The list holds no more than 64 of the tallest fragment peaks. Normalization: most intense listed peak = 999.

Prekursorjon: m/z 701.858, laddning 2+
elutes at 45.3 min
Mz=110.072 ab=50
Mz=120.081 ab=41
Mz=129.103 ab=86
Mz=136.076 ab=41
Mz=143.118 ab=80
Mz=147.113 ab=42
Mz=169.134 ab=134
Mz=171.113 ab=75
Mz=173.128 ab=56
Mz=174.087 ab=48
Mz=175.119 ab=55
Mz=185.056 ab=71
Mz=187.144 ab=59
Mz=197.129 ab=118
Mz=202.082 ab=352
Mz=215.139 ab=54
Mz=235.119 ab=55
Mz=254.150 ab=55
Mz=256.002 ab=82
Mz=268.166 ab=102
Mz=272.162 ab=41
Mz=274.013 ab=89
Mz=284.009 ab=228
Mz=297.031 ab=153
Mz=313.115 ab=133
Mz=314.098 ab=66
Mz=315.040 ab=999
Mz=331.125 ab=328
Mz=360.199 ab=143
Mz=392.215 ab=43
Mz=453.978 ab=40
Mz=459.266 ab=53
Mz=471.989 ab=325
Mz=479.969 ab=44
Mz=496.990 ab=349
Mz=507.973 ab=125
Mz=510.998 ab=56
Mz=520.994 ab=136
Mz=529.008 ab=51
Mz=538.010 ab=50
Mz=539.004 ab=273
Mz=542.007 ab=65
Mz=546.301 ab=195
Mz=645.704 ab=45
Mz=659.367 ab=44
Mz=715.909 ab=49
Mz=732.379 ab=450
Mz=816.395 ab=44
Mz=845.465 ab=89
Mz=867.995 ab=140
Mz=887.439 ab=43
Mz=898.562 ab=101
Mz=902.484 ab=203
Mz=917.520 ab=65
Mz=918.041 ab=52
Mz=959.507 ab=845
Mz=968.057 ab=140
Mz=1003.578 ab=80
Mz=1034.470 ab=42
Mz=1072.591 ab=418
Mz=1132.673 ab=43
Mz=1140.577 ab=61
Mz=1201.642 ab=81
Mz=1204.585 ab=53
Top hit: NSELGGIWSVGQR
Probability: 99%
Share of listed intensity explained: 42% | Backbone bonds with an ion: 10 of 12 | Source protein: COP9 signalosome complex subunit 8 (COPS8, Q99627) | Position in protein: 68-80 | Observed mass: 1401.701 Da | Order not shown by the fragments: N1-S2, G11-Q12
Annotated peaks: 143.12 = int LG-CO, 171.11 = int LG, 174.09 = a(2), 175.12 = y(1), 185.06 = b(2)-NH3, 202.08 = b(2), 313.12 = b(3)-H2O, 314.10 = b(3)-NH3, 331.13 = b(3), 360.20 = y(3), 459.27 = y(4), 546.30 = y(5), 732.38 = y(6), 845.47 = y(7), 902.48 = y(8), 959.51 = y(9), 1072.59 = y(10), 1201.64 = y(11)

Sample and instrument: In terms of species, the sample is from Homo sapiens. Fragmentation technique: HCD.